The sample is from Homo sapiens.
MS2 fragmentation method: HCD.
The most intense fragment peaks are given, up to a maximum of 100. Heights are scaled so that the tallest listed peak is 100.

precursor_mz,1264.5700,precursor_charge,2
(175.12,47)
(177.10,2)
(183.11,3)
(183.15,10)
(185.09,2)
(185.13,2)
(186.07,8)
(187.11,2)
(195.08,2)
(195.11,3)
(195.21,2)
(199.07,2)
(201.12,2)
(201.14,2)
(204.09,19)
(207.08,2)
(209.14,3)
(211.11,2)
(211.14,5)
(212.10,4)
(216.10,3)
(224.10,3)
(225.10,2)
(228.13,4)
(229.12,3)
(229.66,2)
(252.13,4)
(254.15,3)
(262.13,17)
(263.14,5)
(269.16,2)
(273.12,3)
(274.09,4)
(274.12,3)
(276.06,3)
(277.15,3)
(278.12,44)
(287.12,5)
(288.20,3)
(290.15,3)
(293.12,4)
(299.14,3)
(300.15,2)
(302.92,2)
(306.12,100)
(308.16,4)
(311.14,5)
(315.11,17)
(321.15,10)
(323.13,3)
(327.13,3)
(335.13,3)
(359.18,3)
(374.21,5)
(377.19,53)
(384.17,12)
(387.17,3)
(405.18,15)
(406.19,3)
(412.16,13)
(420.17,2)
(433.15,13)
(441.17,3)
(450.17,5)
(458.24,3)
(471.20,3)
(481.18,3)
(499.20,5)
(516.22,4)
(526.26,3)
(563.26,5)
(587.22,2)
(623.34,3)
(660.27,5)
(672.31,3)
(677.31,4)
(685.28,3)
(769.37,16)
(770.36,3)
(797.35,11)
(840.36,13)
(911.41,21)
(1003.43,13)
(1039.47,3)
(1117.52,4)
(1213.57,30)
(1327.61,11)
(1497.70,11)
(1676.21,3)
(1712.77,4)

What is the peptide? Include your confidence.
1) (pyro)-QGHVPPGC(cam)SQGLNPLYYNLC(cam)DR [very strong, 99%]

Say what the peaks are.
ion	m/z
y1	175.12
internal PL-CO	183.15
internal PP	195.11
internal PL	211.14
internal NP	212.10
internal SQ	216.10
internal LN	228.13
internal PPG	252.13
y2-NH3	273.12
internal C(cam)D	276.06
internal LY	277.15
a3	278.12
y2	290.15
internal YY-CO	299.14
b3	306.12
internal PGC(cam)	315.11
internal YY	327.13
internal PLY	374.21
a4	377.19
b4-H2O	387.17
b4	405.18
internal PPGC(cam)	412.16
y3-NH3	433.15
internal YYN	441.17
y3	450.17
y4	563.26
internal PGC(cam)SQG	587.22
y5-NH3	660.27
y5	677.31
y6	840.36
y7	1003.43
y9	1213.57
y10	1327.61
y12	1497.70

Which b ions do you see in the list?
b3 and b4.

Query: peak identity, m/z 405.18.
m/z 405.18 = b4; the first 4 residues (QGHV), charge 1+.

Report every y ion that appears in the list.
y1, y2, y3, y4, y5, y6, y7, y9, y10 and y12.

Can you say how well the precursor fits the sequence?
The theoretical m/z is 1264.5759, which gives an error of -4.7 ppm.